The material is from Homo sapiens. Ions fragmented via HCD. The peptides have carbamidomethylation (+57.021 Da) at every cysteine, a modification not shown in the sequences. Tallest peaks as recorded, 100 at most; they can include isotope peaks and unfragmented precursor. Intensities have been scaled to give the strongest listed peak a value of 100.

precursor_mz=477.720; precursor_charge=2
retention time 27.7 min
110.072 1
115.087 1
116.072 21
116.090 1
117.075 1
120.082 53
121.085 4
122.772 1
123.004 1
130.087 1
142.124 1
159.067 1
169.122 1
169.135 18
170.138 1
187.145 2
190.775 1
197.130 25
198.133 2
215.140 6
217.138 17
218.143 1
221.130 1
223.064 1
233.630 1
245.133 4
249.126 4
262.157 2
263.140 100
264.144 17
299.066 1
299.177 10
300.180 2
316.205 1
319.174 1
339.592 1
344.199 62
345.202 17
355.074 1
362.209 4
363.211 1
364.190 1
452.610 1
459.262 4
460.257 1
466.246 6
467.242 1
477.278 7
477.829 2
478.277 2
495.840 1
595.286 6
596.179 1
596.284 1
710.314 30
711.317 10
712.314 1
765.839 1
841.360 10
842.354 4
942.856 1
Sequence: IMDEFGSR
Certainty: 90%
Calculated mass: 953.4277 Da
Matched intensity: 30%
Taxon: Homo sapiens
Fragment ions: 319.174 is y3; 466.246 is y4; 595.286 is y5; 710.314 is y6; 841.360 is y7; 245.133 is b2; 217.138 is a2; 120.082 is imm. F; 121.085 is imm. F iso1; 218.143 is a2 iso1; 596.284 is y5 iso1; 711.317 is y6 iso1; 712.314 is y6 iso2